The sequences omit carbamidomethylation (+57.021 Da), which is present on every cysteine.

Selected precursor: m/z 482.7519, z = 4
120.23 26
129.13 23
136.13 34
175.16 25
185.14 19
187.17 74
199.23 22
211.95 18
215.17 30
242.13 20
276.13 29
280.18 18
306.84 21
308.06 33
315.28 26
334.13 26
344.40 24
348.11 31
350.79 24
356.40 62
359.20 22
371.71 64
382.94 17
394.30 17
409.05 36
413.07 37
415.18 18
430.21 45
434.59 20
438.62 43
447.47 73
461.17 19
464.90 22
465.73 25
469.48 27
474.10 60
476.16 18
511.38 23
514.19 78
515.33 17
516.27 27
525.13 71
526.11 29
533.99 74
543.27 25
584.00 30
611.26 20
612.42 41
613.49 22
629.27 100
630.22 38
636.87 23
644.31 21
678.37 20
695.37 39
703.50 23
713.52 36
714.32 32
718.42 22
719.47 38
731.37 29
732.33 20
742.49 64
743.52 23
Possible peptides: {"EYHLSTIQTILN[Deamidated]THTR": "98%"}
Modified residues: deamidation on N12
Bonds covered: 9 of 15
Neutral mass: 1926.978 Da
Matched peaks: 175.16 (y(1)); 276.13 (y(2)); 413.07 (y(3)); 514.19 (y(4)); 629.27 (y(5)); 742.49 (y(6)); 430.21 (b(3)); 543.27 (b(4)); 731.37 (b(6)); 611.26 (y(5)-18); 136.13 (imm(Y)); 515.33 (y(4)+i); 743.52 (y(6)+i)

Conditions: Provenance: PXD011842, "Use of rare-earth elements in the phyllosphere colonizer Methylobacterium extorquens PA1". The sample comes from Methylorubrum extorquens PA1. The sample: strain: PA1; material: bacterial cells; setting: in planta (Arabidopsis thaliana phyllosphere). Digestion protease: trypsin. Which instrument and fragmentation? Orbitrap Fusion and HCD. MS2 resolution: low (0.5 m/z tolerance).